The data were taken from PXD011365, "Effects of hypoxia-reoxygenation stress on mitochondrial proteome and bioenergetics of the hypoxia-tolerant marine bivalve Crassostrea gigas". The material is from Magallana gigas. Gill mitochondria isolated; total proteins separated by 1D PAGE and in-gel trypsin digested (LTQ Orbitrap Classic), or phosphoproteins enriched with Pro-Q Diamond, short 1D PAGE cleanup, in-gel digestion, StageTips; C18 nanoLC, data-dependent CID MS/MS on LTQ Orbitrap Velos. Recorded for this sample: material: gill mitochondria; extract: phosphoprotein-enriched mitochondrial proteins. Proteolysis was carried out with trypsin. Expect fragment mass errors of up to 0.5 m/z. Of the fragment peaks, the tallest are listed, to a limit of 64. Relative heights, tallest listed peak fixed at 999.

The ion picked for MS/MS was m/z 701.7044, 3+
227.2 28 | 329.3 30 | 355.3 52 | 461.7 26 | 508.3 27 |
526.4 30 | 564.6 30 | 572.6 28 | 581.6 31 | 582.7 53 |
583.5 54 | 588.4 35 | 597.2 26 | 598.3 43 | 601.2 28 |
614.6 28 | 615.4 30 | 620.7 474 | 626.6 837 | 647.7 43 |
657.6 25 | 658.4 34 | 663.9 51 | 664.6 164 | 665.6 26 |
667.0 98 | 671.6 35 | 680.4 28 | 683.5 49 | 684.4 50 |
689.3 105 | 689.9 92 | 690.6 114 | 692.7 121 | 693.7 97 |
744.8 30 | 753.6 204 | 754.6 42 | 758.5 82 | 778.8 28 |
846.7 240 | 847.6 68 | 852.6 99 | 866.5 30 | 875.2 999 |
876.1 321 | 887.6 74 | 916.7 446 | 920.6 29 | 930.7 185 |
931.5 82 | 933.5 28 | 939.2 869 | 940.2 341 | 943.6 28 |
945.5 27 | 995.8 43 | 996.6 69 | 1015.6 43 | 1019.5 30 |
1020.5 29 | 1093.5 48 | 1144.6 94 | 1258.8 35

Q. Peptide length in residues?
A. It has 18 residues.

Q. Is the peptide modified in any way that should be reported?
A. No reportable modification.

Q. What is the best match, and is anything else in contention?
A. ILQGWQNVLESYNTKPGR (firm, 99%)

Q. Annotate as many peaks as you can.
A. 227.2 is b2, 329.3 is y3, 355.3 is b3, 526.4 is y9++, 598.3 is b5, 626.6 is y16+++, 689.3 is y12++, 753.6 is y13++, 846.7 is y14++, 875.2 is y15++, 939.2 is y16++, 995.8 is y17++

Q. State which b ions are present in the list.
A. b2, b3 and b5.